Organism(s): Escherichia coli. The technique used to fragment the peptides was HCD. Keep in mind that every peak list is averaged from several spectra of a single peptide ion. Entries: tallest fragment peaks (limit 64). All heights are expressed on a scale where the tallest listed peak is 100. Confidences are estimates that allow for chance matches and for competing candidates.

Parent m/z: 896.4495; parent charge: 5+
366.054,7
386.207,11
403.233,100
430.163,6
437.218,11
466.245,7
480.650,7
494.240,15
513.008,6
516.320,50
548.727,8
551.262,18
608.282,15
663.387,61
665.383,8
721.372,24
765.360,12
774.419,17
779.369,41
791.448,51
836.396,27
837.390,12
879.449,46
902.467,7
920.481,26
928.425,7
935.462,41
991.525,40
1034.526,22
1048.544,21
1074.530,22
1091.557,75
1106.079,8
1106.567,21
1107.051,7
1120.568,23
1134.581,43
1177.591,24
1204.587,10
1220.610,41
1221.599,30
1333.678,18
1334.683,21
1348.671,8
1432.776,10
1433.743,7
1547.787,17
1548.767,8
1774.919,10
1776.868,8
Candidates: unidentified